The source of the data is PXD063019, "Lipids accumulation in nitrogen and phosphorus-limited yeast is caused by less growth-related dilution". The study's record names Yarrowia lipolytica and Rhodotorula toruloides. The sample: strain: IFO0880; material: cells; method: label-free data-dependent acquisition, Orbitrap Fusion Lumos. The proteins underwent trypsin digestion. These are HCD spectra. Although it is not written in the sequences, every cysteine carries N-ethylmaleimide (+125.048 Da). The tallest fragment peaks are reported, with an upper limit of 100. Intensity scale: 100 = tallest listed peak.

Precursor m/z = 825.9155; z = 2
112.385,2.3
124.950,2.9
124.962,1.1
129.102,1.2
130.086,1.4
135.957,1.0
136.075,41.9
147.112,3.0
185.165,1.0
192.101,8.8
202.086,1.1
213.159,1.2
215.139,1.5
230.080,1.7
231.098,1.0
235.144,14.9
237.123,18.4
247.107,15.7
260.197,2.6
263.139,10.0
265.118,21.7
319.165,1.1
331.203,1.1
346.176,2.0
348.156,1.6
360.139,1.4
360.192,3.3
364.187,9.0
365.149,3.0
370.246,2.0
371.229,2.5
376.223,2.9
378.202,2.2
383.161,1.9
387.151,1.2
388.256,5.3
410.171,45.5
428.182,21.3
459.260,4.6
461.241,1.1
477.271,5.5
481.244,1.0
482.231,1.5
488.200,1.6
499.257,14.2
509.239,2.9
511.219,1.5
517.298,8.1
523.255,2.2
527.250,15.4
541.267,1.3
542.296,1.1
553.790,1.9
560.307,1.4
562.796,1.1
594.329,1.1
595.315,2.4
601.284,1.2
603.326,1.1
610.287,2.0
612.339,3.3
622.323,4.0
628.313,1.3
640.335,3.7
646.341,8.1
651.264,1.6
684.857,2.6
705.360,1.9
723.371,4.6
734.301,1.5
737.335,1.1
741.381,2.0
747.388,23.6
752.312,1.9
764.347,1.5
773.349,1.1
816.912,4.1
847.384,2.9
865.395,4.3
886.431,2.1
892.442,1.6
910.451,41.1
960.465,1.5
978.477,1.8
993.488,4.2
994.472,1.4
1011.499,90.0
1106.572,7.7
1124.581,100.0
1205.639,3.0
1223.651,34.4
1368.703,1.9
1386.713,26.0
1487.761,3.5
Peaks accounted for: 147.112 is y1 +K, 260.197 is y2 +L, 388.256 is y3 +Q, 517.298 is y4 +E, 646.341 is y5 +E, 747.388 is y6 +T, 910.451 is y7 +Y, 1011.499 is y8 +T, 1124.581 is y9 +L, 562.796 is y9++, 1223.651 is y10 +V, 1386.713 is y11 +Y, 1487.761 is y12 +T, 265.118 is b2 +YT, 428.182 is b3 +Y, 527.250 is b4 +V, 640.335 is b5 +L, 741.381 is b6 +T, 129.102 is y1-H2O, 130.086 is y1-NH3, 370.246 is y3-H2O, 371.229 is y3-NH3, 892.442 is y7-H2O, 993.488 is y8-H2O, 994.472 is y8-NH3, 1106.572 is y9-H2O, 553.790 is y9-H2O++, 1205.639 is y10-H2O, 603.326 is y10-H2O++, 1368.703 is y11-H2O, 684.857 is y11-H2O++, 247.107 is b2-H2O, 410.171 is b3-H2O, 509.239 is b4-H2O, 622.323 is b5-H2O, 723.371 is b6-H2O, 886.431 is b7-H2O, 237.123 is a2, 499.257 is a4, 612.339 is a5, 816.912 is p-H2O++, 185.165 is internal-VL-CO, 213.159 is internal-VL, 215.139 is internal-LT, 231.098 is internal-TE, 235.144 is internal-YV-CO, 263.139 is internal-YV, 346.176 is internal-TYV-H2O, 360.139 is internal-TEE, 360.192 is internal-LTY-H2O, 364.187 is internal-TYV, 376.223 is internal-YVL, 378.202 is internal-LTY, 387.151 is internal-EEQ, 477.271 is internal-TYVL, 488.200 is internal-TEEQ, 136.075 is imm Y
Sequence: YTYVLTYTEEQLK
Est. probability: 99%
Close rivals: nothing close
Formula: C77H115N15O25 | Bonds covered: 12 of 12 | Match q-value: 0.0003 | Measured neutral mass: 1649.816 Da